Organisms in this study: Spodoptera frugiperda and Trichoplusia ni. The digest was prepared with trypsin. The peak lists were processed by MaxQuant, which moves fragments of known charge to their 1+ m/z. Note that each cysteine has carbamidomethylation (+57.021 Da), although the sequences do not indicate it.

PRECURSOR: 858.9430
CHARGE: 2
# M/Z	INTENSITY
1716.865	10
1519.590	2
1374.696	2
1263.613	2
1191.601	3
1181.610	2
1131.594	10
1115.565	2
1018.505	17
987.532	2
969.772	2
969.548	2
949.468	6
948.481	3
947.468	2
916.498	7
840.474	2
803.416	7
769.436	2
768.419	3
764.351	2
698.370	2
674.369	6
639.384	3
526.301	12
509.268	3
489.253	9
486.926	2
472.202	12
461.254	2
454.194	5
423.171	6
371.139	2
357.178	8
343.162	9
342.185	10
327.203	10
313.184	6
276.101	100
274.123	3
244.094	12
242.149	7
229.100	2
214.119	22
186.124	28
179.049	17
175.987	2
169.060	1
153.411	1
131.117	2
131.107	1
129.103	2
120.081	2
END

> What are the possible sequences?
  NVLQALEGKPMLFPC 0.99

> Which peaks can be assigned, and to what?
y1 = 179.049, y2 = 276.101, y3 = 423.171, y6 = 764.351, y8 = 949.468, y10 = 1191.601, b2 = 214.119, b3 = 327.203, b5 = 526.301, b6 = 639.384, b7 = 768.419, b5-17 = 509.268, a2 = 186.124, int PM = 229.100, int LQ = 242.149, int PML = 342.185, int PMLF = 489.253, F immonium = 120.081

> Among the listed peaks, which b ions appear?
b2, b3, b5, b6 and b7.

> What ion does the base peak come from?
The peak at m/z 276.101 belongs to y2, i.e. the last 2 residues (PC), charge 1+.

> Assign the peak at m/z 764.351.
The ion at m/z 764.351 is y6, corresponding to the last 6 residues (PMLFPC), charge 1+.

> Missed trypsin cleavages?
Count: 0.